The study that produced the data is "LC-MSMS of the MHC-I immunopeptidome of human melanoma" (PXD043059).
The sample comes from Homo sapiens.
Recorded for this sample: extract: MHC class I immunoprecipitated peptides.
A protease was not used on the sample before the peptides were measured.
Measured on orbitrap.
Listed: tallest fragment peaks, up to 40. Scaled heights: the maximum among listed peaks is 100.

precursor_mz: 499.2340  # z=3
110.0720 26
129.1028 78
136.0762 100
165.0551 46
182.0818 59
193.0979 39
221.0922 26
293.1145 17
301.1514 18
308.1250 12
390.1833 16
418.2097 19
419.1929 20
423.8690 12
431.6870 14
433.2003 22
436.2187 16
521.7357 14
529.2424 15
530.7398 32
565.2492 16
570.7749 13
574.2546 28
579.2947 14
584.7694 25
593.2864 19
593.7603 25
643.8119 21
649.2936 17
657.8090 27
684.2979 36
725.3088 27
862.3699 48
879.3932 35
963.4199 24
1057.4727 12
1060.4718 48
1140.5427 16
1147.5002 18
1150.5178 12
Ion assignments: {"y1+": 182.0818, "y5+": 725.3088, "y6+": 862.3699, "y6++": 431.6870, "y7+": 963.4199, "y8+": 1060.4718, "y8++": 530.7398, "y9+": 1147.5002, "y9++": 574.2546, "y11++": 684.2979, "b4+": 436.2187, "b10++": 593.2864, "b11++": 657.8090, "y2-H2O+": 293.1145, "y8-H2O++": 521.7357, "y9-H2O++": 565.2492, "b4-H2O+": 418.2097, "b4-NH3+": 419.1929, "b10-NH3++": 584.7694, "b11-NH3++": 649.2936, "GY-CO internal": 193.0979, "GY internal": 221.0922, "GYS internal": 308.1250, "immonium H": 110.0720, "immonium Y": 136.0762}
Best match: KGYSPTHREEEY
How sure: very strong, 99%
Could also be: none
Mods: none
Molecular formula: C65H94N18O23
Monoisotopic mass: 1494.6739 Da
Bonds covered: 8 of 11
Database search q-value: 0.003
Taxon: Homo sapiens
Observed mass: 1494.680 Da